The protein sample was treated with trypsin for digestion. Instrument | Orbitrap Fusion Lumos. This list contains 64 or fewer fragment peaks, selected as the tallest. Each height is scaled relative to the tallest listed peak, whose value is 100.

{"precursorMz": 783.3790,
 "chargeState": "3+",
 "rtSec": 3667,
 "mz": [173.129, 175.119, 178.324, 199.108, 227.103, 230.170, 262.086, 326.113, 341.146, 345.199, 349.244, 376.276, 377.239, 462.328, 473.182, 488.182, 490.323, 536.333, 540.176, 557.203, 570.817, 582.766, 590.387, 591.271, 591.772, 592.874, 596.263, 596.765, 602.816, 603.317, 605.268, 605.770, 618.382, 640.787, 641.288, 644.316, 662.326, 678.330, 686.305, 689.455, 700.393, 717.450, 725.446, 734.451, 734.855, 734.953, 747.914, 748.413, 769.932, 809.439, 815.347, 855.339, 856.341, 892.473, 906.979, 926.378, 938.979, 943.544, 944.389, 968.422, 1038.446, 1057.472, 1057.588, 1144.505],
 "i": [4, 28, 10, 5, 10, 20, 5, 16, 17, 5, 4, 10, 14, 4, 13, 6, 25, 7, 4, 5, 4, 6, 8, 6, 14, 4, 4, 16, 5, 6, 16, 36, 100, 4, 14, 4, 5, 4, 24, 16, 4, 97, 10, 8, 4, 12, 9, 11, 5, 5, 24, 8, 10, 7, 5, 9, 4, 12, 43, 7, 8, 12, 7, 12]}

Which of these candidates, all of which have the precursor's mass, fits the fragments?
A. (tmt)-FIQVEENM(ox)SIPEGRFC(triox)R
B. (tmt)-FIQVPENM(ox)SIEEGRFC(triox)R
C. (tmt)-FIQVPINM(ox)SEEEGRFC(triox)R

(B)

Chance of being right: 0.90
Ion assignments: {"618.382": "b3", "717.450": "b4", "944.389": "y7", "175.119": "y1", "490.323": "b2", "815.347": "y6", "686.305": "y5", "230.170": "whole tag", "341.146": "int PEN", "326.113": "y2", "689.455": "a4", "377.239": "b1", "473.182": "y3", "943.544": "b6", "1057.472": "y8", "1144.505": "y9", "227.103": "int PE", "926.378": "y7-H2O", "590.387": "a3", "1057.588": "b7", "488.182": "int PENM(ox)", "262.086": "int NM(ox)", "199.108": "int PE-CO", "349.244": "a1", "462.328": "a2"}